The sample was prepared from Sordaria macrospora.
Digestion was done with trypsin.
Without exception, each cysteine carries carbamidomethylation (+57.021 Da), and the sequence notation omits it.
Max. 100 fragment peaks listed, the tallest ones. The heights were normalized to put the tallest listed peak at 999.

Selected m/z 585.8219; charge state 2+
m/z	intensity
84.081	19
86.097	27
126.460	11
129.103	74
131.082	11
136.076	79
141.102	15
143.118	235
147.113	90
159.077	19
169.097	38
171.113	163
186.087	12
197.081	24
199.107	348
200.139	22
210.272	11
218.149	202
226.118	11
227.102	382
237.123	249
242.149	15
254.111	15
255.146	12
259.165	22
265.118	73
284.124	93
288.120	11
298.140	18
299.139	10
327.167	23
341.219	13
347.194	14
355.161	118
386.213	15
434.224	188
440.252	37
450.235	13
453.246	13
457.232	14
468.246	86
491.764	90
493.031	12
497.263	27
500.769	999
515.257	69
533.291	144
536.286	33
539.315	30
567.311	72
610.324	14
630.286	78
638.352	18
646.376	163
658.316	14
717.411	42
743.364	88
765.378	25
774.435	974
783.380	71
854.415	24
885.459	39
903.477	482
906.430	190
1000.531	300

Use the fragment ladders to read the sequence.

The neutral mass of the precursor (m/z 585.8219, 2+) is 1169.629 Da.

Series: y; read from: C-terminus; start: water plus a proton (19.018):
y1 147.113: +128.095 = K
y2 218.149: +71.036 = A
y3 347.194: +129.045 = E
y4 434.224: +87.030 = S
y5 533.291: +99.067 = V
y6 646.376: +113.085 = L/I
y7 717.411: +71.035 = A
y8 774.435: +57.024 = G
y9 903.477: +129.042 = E
y10 1000.531: +97.054 = P
Remaining mass between the last y ion and MH+: 170.11 = a gap, perhaps A + V, or G + L/I

b series read N-terminus first; origin at a proton (1.007):
b2 171.113: +170.106 = a gap, perhaps A + V, or G + L/I
b? 638.352: +467.239 = a stretch that the mass alone does not identify

So far the sequence reads [170.106 Da]PEGALVSEAK, with masses in place of the unread parts. Any L could be I.

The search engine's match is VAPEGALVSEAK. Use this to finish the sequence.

- VA: calculated 170.106, observed 170.106
The whole peptide comes to 1169.629 Da, against 1169.629 measured.

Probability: 99%
Peak labels:
  84.081 imm K-NH3
  86.097 imm L/I
  129.103 y1-H2O+
  141.102 internal AP-CO
  143.118 a2+
  147.113 y1+
  169.097 internal AP
  171.113 b2+
  199.107 internal PE-CO
  200.139 y2-H2O+
  218.149 y2+
  227.102 internal PE
  242.149 internal GAL
  284.124 internal PEG
  288.120 internal SEA
  298.140 internal APE
  341.219 internal GALV
  347.194 y3+
  355.161 internal APEG
  434.224 y4+
  468.246 internal PEGAL
  491.764 y10-H2O++
  500.769 y10++
  533.291 y5+
  536.286 y11++
  567.311 internal PEGALV
  638.352 b7+
  646.376 y6+
  717.411 y7+
  774.435 y8+
  885.459 y9-H2O+
  903.477 y9+
  1000.531 y10+
Likely co-fragmented peptide: TYYLDENPR, charge 2, m/z 585.77; its peaks: b2+ 265.118, y3+ 386.213, y4+ 515.257, y5+ 630.286, y6+ 743.364, y7+ 906.430